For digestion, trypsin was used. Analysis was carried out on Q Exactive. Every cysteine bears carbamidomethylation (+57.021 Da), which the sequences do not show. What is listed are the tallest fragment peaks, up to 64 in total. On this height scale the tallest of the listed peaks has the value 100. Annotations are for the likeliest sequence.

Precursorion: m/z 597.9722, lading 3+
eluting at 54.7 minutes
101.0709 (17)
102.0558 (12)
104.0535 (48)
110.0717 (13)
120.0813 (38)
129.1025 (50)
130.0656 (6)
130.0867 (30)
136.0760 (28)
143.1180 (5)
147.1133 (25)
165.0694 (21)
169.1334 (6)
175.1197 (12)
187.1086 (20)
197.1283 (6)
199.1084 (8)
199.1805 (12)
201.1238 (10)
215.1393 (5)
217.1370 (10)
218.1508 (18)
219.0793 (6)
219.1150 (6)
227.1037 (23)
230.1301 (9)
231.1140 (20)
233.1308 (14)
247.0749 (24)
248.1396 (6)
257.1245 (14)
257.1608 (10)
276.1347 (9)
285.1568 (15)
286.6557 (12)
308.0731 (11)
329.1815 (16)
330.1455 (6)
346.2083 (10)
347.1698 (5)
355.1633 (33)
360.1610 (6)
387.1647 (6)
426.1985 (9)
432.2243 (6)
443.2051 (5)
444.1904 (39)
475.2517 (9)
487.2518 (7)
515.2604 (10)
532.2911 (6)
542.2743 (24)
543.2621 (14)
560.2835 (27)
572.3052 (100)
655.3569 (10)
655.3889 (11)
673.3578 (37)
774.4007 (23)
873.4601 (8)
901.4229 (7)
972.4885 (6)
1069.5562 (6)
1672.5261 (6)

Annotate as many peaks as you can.
101.0709 is a1 | 102.0558 is imm. E | 104.0535 is imm. M | 120.0813 is imm. F | 129.1025 is y1-H2O | 130.0867 is y1-NH3 | 147.1133 is y1 | 199.1084 is internal-TP | 201.1238 is y2-NH3 | 218.1508 is y2 | 219.0793 is internal-MD-CO | 219.1150 is internal-FA | 227.1037 is internal-PE | 247.0749 is internal-MD | 248.1396 is a2 | 276.1347 is b2 | 285.1568 is internal-AGGV | 286.6557 is y5++ | 329.1815 is y3-NH3 | 330.1455 is b3-NH3 | 346.2083 is y3 | 347.1698 is b3 | 355.1633 is internal-PEQ | 360.1610 is internal-IMD | 387.1647 is b4-NH3 | 426.1985 is internal-PEQA | 443.2051 is b5-H2O | 444.1904 is b5-NH3 | 475.2517 is y4 | 532.2911 is a6 | 542.2743 is b6-H2O | 543.2621 is b6-NH3 | 560.2835 is b6 | 572.3052 is y5 | 655.3569 is b7-H2O | 774.4007 is y7 | 873.4601 is y8 | 901.4229 is b9-H2O

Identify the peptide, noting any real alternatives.
QFAGGVIMDVTTPEQAK
Chance of being right: 0.99

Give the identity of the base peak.
Identity of m/z 572.3052: y5 - the last 5 residues (PEQAK), charge 1+.